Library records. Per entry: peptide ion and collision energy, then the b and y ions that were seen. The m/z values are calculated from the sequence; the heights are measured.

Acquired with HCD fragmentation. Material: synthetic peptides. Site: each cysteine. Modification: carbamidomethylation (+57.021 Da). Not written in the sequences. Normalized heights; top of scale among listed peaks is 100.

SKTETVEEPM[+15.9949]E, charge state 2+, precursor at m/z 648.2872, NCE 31
<pre>
mass=148.060, height=8 "y1"
mass=216.134, height=11 "b2"
mass=295.096, height=17 "y2"
mass=317.182, height=2 "b3"
mass=392.149, height=100 "y3"
mass=446.225, height=6 "b4"
mass=452.717, height=2 "b8 2+"
mass=501.243, height=4 "b9 2+"
mass=521.191, height=3 "y4"
mass=547.272, height=5 "b5"
mass=574.761, height=1 "b10 2+"
mass=646.341, height=12 "b6"
mass=650.234, height=2 "y5"
mass=749.302, height=1 "y6"
mass=775.383, height=7 "b7"
mass=904.426, height=24 "b8"
mass=1001.479, height=2 "b9"
mass=1148.514, height=2 "b10"
</pre>

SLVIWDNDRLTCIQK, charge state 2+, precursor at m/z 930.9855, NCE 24
<pre>
mass=300.192, height=100 "b3"
mass=781.393, height=50 "y12 2+"
mass=830.927, height=50 "y13 2+"
mass=1448.695, height=50 "y11"
</pre>

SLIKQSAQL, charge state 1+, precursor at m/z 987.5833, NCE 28
<pre>
mass=201.123, height=19 "b2"
mass=314.207, height=31 "b3"
mass=442.302, height=21 "b4"
mass=546.288, height=43 "y5"
mass=570.361, height=100 "b5"
mass=657.393, height=48 "b6"
mass=674.383, height=87 "y6"
mass=728.430, height=66 "b7"
mass=787.467, height=40 "y7"
mass=856.489, height=58 "b8"
</pre>